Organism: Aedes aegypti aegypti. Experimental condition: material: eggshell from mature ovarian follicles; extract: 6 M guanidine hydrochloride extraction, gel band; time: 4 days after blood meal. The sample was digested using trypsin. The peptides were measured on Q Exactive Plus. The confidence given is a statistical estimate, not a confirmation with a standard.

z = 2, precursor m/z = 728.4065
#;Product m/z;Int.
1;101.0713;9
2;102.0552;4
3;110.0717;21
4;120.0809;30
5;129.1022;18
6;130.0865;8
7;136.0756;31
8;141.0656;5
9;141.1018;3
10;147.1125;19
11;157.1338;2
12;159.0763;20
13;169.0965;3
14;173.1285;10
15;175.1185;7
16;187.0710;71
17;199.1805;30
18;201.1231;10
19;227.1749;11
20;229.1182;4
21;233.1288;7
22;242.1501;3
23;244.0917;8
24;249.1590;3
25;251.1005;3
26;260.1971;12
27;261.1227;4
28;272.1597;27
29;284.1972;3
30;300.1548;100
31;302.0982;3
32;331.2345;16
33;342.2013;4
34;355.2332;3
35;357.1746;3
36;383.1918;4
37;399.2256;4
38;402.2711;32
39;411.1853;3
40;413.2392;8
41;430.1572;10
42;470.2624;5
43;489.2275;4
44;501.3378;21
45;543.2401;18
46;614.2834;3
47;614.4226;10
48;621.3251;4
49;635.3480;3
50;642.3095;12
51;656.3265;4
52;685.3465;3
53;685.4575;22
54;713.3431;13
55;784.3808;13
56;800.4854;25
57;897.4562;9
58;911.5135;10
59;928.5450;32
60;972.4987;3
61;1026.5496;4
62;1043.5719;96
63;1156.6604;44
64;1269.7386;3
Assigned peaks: y1 +K = 147.1125; y2 +L = 260.1971; y3 +A = 331.2345; y4 +A = 402.2711; y5 +V = 501.3378; y6 +L = 614.4226; y7 +A = 685.4575; y8 +D = 800.4854; y9 +Q = 928.5450; y10 +D = 1043.5719; y11 +I = 1156.6604; y12 +I = 1269.7386; b2 +GE = 187.0710; b3 +I = 300.1548; b4 +I = 413.2392; b6 +DQ = 656.3265; y1-H2O = 129.1022; y1-NH3 = 130.0865; y9-NH3 = 911.5135; y10-NH3 = 1026.5496; a2 = 159.0763; a3 = 272.1597; internal II-CO = 199.1805; internal ID-CO = 201.1231; internal II = 227.1749; internal ID = 229.1182; internal VAA = 242.1501; internal DQ = 244.0917; internal ALV = 284.1972; internal IID = 342.2013; internal ALVA = 355.2332; internal IDQ = 357.1746; internal DALV = 399.2256; internal DQDA = 430.1572; internal IIDQ = 470.2624; immonium Q = 101.0713; immonium E = 102.0552
First choice: GEIIDQDALVAALK (confidence 99%)
Theoretical neutral mass: 1454.7981 Da | Error: +0.3 ppm | Share of listed intensity explained: 76% | Bond coverage: 12 of 13 | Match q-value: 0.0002 | Neutral mass: 1454.798 Da | Order not shown by the fragments: G1-E2